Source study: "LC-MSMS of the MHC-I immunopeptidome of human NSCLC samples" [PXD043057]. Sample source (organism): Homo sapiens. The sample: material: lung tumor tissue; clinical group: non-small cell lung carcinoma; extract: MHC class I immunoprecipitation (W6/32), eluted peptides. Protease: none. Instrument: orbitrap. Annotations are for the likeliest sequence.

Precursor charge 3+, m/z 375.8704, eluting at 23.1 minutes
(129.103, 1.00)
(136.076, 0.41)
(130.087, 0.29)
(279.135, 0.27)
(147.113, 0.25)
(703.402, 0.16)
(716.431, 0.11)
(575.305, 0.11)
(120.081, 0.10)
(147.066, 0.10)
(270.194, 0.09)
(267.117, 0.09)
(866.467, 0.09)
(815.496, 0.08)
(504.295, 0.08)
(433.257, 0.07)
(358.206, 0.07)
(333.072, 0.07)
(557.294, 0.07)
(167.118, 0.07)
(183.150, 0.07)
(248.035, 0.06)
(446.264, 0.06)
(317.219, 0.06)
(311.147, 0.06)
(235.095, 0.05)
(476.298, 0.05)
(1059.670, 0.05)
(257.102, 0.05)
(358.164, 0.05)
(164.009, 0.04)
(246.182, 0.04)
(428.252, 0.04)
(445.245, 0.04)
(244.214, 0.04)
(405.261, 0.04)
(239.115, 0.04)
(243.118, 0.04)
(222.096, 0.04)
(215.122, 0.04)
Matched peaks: 147.113 [y1]; 317.219 [y3]; 446.264 [y4]; 575.305 [y5]; 703.402 [y6]; 866.467 [y7]; 129.103 [y1-H2O]; 130.087 [y1-NH3]; 428.252 [y4-H2O]; 215.122 [y4-NH3++]; 557.294 [y5-H2O]; 243.118 [b2-NH3]; 136.076 [Y immonium]
Match: KMYKEEGLK
Match confidence: 0.99
Modified residues: none
Molecular formula: C50H84N12O15S
Calculated mass: 1124.5900 Da
Explained intensity: 58%
Protein: Solute carrier family 25 member 3 (SLC25A3, Q00325)
Species: Homo sapiens
Observed mass: 1124.589 Da
Stretches of unproven order: K1-M2, G7-L8